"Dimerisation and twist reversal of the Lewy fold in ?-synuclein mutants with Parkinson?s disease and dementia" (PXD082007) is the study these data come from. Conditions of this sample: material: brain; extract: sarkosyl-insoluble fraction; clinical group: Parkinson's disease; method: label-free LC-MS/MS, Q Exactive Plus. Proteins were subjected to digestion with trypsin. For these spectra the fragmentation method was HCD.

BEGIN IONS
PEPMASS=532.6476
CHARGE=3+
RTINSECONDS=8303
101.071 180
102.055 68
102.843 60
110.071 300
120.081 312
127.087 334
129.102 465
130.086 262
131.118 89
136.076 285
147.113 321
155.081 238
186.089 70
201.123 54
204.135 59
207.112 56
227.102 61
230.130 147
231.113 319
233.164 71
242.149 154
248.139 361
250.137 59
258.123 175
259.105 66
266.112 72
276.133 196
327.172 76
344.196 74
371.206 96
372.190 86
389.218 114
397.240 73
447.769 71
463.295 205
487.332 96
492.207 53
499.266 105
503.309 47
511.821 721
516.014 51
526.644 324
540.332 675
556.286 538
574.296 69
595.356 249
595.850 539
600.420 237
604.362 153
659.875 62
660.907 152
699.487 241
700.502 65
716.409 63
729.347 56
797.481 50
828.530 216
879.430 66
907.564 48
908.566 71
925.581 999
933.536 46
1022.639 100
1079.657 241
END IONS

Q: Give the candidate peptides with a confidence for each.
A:
1) QFIQGPPEVIRALK, 0.99

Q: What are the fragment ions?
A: 101.071 is a1, 102.055 is Imm-E, 120.081 is Imm-F, 127.087 is int. GP-CO, 129.102 is y1-H2O, 130.086 is y1-NH3, 147.113 is y1, 155.081 is int. GP, 186.089 is int. QG, 227.102 is int. PE, 242.149 is int. IQ, 248.139 is a2, 258.123 is b2-H2O, 259.105 is b2-NH3, 276.133 is b2, 371.206 is b3-H2O, 372.190 is b3-NH3, 389.218 is b3, 463.295 is y8++, 487.332 is y4, 499.266 is b4-H2O, 503.309 is y9-NH3++, 511.821 is y9++, 526.644 is precursor-H2O+++, 540.332 is y10++, 556.286 is b5-H2O, 574.296 is b5, 595.356 is y11-H2O++, 595.850 is y11-NH3++, 600.420 is y5, 604.362 is y11++, 660.907 is y12++, 699.487 is y6, 716.409 is b13-H2O++, 828.530 is y7, 879.430 is b8-H2O, 907.564 is y8-H2O, 925.581 is y8, 1022.639 is y9, 1079.657 is y10

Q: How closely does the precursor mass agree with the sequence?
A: Computed m/z 532.6471, giving +0.9 ppm error.

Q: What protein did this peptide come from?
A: Ethylmalonyl-CoA decarboxylase (ECHDC1, Q9NTX5), residues 251 to 264.

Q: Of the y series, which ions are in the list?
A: y1, y4, y5, y6, y7, y8, y9, y10, y11 and y12.